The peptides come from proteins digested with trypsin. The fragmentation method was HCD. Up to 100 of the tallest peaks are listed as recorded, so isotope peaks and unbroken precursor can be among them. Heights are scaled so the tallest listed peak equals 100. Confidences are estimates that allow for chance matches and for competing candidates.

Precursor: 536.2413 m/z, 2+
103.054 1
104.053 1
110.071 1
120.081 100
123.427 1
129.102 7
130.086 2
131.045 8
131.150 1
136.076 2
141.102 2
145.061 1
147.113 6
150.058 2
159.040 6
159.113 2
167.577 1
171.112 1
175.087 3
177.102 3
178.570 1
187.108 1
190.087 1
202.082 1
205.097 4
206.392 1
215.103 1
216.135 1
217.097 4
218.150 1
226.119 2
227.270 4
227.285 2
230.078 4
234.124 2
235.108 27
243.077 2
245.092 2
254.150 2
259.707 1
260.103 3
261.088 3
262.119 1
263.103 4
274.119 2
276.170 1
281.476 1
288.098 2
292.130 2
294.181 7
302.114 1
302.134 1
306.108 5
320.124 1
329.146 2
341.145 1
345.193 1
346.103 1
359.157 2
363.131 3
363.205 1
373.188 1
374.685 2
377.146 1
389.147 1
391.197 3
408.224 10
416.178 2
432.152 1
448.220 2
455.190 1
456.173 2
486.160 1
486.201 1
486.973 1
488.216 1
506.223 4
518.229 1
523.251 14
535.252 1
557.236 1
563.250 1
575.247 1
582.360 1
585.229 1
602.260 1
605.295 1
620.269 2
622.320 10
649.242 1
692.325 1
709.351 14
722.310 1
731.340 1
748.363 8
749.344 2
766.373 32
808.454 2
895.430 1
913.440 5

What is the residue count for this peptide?
Peptide length = 9 residues.

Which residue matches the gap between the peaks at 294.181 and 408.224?
The gap equals 114.043 and corresponds to asparagine (N), which has a residue mass of 114.043.

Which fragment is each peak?
147.113	y1 +K
294.181	y2 +F
408.224	y3 +N
523.251	y4 +D
622.320	y5 +V
709.351	y6 +S
766.373	y7 +G
913.440	y8 +F
159.040	b1 +(+43.01)-D
306.108	b2 +F
363.131	b3 +G
129.102	y1-H2O
130.086	y1-NH3
276.170	y2-H2O
391.197	y3-NH3
506.223	y4-NH3
605.295	y5-NH3
692.325	y6-NH3
748.363	y7-H2O
749.344	y7-NH3
374.685	y7-H2O^2+
895.430	y8-H2O
448.220	y8-H2O^2+
288.098	b2-H2O
432.152	b4-H2O
131.045	a1
145.061	int(GS)
159.113	int(SV-CO)
177.102	int(FG-CO)
187.108	int(SV)
202.082	int(DN-CO)
205.097	int(FG)
215.103	int(VD)
230.078	int(DN)
234.124	int(NF-CO)
262.119	int(NF)
274.119	int(FGS-H2O)
292.130	int(FGS)
302.134	int(SVD)
329.146	int(VDN)
359.157	int(GSVD)
377.146	int(DNF)
416.178	int(SVDN)
120.081	Imm-F

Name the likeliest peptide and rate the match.
(+43.01)-DFGSVDNFK (85%) / anything else (15%)

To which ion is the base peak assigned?
Peak at m/z 120.081, assigned Imm-F: the immonium ion of phenylalanine.